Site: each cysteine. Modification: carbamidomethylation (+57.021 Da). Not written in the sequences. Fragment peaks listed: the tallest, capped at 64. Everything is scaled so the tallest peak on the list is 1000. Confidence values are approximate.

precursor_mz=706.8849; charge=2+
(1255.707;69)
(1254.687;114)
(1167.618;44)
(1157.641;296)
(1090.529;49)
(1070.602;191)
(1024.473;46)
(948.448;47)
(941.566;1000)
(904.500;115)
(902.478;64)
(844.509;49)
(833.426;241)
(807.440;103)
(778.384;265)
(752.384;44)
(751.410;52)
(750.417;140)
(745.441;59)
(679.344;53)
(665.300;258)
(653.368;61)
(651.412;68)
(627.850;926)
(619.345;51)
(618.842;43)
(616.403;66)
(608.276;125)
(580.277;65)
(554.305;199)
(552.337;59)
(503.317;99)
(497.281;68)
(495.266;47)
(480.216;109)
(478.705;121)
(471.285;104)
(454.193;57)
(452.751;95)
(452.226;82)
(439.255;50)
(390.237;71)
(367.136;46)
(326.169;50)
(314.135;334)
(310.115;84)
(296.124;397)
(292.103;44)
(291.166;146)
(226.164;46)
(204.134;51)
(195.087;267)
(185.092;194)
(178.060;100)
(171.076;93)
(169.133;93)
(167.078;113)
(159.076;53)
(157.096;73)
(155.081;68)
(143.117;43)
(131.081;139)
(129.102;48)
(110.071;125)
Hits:
1) SAPSEPVEILVSGK: about even
2) SAPSEPVELLVSGK: about even
Mass alone cannot separate the I and L versions.
Neutral mass: 1411.755 Da
Fragment matches (best match): 204.13 (y2), 291.17 (y3), 390.24 (y4), 503.32 (y5), 616.40 (y6), 745.44 (y7), 844.51 (y8), 941.57 (y9), 471.29 (y9^2), 1070.60 (y10), 1157.64 (y11), 1254.69 (y12), 627.85 (y12^2), 159.08 (b2), 129.10 (y1-H2O), 618.84 (y12-H2O^2), 619.35 (y12-NH3^2), 454.19 (b5-H2O), 131.08 (a2), 157.10 (int. PS-CO), 185.09 (int. PS), 296.12 (int. PSE-H2O), 314.14 (int. PSE), 326.17 (int. EPV), 439.26 (int. PVEI), 552.34 (int. PVEIL)

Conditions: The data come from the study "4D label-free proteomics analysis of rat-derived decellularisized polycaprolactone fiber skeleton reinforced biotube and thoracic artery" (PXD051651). The sample under study is from Rattus norvegicus. Experimental condition: material: decellularized polycaprolactone fiber reinforced biotube. Peptides were generated by digestion with trypsin. Measured on Orbitrap Fusion (HCD).